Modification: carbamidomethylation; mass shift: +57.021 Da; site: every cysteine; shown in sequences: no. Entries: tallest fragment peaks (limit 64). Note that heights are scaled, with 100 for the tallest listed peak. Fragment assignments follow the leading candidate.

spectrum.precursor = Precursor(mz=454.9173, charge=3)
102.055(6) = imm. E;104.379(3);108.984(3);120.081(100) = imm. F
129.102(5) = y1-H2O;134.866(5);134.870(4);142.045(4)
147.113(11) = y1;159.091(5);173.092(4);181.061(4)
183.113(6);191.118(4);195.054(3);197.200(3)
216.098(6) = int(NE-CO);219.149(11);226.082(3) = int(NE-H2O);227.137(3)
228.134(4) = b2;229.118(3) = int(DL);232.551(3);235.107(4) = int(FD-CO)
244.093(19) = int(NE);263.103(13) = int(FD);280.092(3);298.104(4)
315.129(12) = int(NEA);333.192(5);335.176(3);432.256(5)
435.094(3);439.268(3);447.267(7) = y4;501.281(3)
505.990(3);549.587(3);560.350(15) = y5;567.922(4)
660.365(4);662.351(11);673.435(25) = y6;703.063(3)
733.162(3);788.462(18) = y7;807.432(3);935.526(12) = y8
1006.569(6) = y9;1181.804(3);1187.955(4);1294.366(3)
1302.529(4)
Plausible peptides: {"INEAFDLLRSGK": "99%"}
Modified residues: none | Chemical formula: C60H99N17O19 | Intensity explained: 65% | Cleavages seen: 8 of 11 | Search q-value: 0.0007 | Source protein: Alcohol dehydrogenase 1 (Adh1, P00329) | Location: 356-367 | Species: Mus musculus | Residues whose order the peaks leave open: I1-N2, R9-G11

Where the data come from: Sample from Mus musculus. Sample conditions: treatment: germ-free. Digestion: trypsin. Acquired with HCD fragmentation.